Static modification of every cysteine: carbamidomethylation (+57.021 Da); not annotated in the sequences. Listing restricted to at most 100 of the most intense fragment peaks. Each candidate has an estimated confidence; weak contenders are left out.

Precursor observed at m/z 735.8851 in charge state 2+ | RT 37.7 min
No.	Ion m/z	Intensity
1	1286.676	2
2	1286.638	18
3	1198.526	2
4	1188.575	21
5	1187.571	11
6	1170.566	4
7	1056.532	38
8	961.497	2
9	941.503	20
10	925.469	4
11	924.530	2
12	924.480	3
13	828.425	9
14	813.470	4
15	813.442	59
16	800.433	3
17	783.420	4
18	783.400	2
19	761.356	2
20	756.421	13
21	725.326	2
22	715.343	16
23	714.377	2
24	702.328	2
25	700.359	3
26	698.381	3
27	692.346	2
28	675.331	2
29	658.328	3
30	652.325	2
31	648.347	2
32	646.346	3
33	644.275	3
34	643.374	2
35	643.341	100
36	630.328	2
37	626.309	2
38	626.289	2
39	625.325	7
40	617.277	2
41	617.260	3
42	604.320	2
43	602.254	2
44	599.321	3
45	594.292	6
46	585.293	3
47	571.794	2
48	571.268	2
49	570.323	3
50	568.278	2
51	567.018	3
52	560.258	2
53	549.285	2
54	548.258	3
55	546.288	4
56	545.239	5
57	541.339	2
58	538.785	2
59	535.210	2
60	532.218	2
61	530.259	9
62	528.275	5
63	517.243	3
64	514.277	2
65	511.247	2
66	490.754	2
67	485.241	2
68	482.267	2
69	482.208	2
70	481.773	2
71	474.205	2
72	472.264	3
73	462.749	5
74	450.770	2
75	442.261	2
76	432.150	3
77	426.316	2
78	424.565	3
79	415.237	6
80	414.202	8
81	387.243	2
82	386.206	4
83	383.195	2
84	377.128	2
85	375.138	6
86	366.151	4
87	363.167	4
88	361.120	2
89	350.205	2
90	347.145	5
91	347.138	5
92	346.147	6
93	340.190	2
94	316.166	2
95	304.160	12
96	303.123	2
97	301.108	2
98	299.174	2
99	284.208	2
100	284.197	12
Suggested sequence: AIVMDQGLPLEER
Assignment confidence: 0.99
Modified residues: none; Formula: C63H107N17O21S; Calculated mass: 1469.7548 Da; Mass error: +0.6 ppm; Share of listed intensity explained: 64%; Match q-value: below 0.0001; Protein: Small ribosomal subunit protein uS14 (rpsN, Q57CS1); Residues: 29-41; Order not fixed by the main ion series: L10-E11, E12-R13
Peak assignments: 643.341: y5+, 813.442: y7+, 1056.532: y9+, 941.503: y8+, 1286.638: y11+, 715.343: b7+, 756.421: y6+, 304.160: y2+, 284.197: b3+, 1187.571: y10+, 828.425: b8+, 530.259: b5+, 625.325: y5-H2O+, 594.292: y10++, 415.237: b4+, 462.749: y8-NH3++, 528.275: y4-H2O+, 925.469: b9+, 546.288: y4+, 700.359: y12++, 658.328: b6+, 924.480: y8-NH3+, 800.433: a8+, 387.243: a4+, 630.328: a6+, 626.309: y5-NH3+, 474.205: internal VMDQ

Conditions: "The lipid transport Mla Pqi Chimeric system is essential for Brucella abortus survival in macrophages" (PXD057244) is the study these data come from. The sample was taken from Brucella abortus. Sample details: material: cell lysate; extract: Strep-tag affinity pull-down of MpcA (MagStrep XT beads). Proteins were digested with trypsin. The mass spectrometer used for acquisition was timsTOF Pro.